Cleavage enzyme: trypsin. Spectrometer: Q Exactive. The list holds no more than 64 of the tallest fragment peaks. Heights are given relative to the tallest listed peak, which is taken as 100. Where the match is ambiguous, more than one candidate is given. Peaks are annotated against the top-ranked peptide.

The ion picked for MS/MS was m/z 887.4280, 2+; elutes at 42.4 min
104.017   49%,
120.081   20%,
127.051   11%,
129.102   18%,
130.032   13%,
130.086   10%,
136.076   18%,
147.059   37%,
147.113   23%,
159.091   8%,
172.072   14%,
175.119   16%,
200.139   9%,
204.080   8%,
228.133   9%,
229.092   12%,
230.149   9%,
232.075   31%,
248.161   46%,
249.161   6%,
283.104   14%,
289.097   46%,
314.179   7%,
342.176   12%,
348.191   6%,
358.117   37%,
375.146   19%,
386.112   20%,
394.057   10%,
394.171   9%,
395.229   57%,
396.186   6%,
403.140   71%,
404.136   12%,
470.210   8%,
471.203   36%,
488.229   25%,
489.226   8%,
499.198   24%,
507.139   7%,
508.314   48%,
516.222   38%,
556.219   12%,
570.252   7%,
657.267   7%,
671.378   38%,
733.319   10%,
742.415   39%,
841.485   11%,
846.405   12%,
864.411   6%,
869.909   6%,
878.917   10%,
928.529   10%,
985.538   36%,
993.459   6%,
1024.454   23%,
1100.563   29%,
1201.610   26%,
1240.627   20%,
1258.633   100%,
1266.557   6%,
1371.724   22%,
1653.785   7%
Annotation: y1+ +K 147.113, y2+ +T 248.161, y3+ +F 395.229, y4+ +L 508.314, y5+ +Y 671.378, y6+ +A 742.415, y7+ +V 841.485, y9+ +GS 985.538, y10+ +D 1100.563, y11+ +T 1201.610, y12+ +G 1258.633, y13+ +L 1371.724, b2+ +C[Propionamide]G 232.075, b3+ +G 289.097, b4+ +N 403.140, b5+ +L 516.222, y1-H2O+ 129.102, y1-NH3+ 130.086, y2-H2O+ 230.149, y12-H2O+ 1240.627, b4-NH3+ 386.112, b5-NH3+ 499.198, b6-NH3+ 556.219, b7-NH3+ 657.267, a1+ 147.059, a2+ 204.080, a4+ 375.146, a5+ 488.229, precursor-NH3++ 878.917, int(GN) 172.072, int(NL-CO) 200.139, int(NL) 228.133, int(GGN) 229.092, int(GGNL) 342.176, int(AYL) 348.191, imm. F 120.081, imm. Y 136.076
Best candidate: C[Propionamide]GGNLGTDGSVAYLFTK (0.99)
Modified residues: propionamide on C1
Precursor mass error: +0.6 ppm
Matched intensity: 74%
Backbone bonds with an ion: 14 of 16
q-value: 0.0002
Precursor neutral mass: 1772.841 Da
Residues the ladder does not order: C1-G2, G9-S10